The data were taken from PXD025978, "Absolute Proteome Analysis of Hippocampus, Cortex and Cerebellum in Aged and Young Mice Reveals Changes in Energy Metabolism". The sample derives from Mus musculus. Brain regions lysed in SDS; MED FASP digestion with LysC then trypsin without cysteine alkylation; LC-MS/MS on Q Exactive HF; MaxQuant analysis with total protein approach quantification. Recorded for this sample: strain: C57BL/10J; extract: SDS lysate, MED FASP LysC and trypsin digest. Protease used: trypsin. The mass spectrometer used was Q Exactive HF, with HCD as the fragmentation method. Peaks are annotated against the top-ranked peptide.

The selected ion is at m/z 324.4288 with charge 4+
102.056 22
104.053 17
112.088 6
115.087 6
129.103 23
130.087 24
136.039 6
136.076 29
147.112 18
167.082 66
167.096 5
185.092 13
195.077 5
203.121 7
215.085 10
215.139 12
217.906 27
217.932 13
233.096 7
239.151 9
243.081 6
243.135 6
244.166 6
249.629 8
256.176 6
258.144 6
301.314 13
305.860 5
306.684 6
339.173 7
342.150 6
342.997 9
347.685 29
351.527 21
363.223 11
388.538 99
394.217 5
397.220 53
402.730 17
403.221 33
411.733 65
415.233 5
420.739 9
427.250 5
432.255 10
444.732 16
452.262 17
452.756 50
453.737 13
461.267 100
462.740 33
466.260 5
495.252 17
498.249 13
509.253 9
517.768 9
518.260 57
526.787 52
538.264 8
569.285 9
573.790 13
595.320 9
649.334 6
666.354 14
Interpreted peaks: 147.112: y1; 432.255: y3; 595.320: y4; 666.354: y5; 411.733: y6²⁺; 461.267: y7²⁺; 526.787: y8²⁺; 351.527: y8³⁺; 243.135: b2; 129.103: y1-H2O; 130.087: y1-NH3; 258.144: y2-H2O; 415.233: y3-NH3; 649.334: y5-NH3; 402.730: y6-H2O²⁺; 403.221: y6-NH3²⁺; 452.262: y7-H2O²⁺; 452.756: y7-NH3²⁺; 215.139: a2; 256.176: internal-VR; 102.056: imm(E); 104.053: imm(M); 112.088: imm(R-NH3); 136.076: imm(Y)
Interpretation: IEMVRAYREK
Chance of being right: 99%
Not ruled out: -
Formula: C56H95N17O16S
Mass error: -0.2 ppm
Explained intensity: 47%
Source protein: 14-3-3 protein gamma (Ywhag, P61982)
Position in protein: 79-88
Organism: Mus musculus
Precursor neutral mass: 1293.686 Da
Order not shown by the fragments: I1-E2, R8-E9